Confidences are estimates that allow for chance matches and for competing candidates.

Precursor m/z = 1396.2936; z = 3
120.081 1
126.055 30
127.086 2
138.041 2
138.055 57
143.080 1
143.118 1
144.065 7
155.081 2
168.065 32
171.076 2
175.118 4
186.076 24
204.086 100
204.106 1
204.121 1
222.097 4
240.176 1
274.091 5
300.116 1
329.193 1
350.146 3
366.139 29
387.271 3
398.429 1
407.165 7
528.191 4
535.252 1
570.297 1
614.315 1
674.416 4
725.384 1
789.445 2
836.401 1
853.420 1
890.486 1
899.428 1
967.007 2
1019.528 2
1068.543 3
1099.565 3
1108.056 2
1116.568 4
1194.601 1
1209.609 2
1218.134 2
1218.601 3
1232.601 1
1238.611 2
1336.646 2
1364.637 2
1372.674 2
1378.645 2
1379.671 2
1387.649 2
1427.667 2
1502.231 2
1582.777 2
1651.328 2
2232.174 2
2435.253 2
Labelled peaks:
175.118: y1 +R
387.271: y3 +LV
674.416: y6 +STV
789.445: y7 +D
890.486: y8 +T
1019.528: y9 +E
967.007: y17(2+)
725.384: b7
1099.565: b10 +QFV
1116.568: y10-NH3
836.401: b8-NH3
138.055: HexNAc fragment oxonium
144.065: HexNAc fragment oxonium
168.065: HexNAc-2H2O oxonium
186.076: HexNAc-H2O oxonium
204.086: HexNAc oxonium
274.091: NeuAc-H2O oxonium
366.139: HexHexNAc oxonium
528.191: Hex2HexNAc oxonium
1218.134: Y1(2+)
2232.174: Y0
2435.253: Y1
120.081: imm(F)
Rank 1: LDAPTNLQFVNETDSTVLVR, glycosylated (about 1955 Da of glycan, composition uncertain), 0.90

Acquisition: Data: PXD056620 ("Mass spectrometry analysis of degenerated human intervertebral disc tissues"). Species sampled: Homo sapiens. FFPE sections lysed in SDS/TEAB, sonicated, S-Trap trypsin digestion, R3 desalting; nanoLC (UltiMate 3000) on Q Exactive HF Orbitrap, DDA, label-free. Conditions of this sample: material: intervertebral disc; clinical group: degenerative disc disease. Proteolysis: trypsin. Fragment spectra were generated by HCD and measured on Q Exactive HF.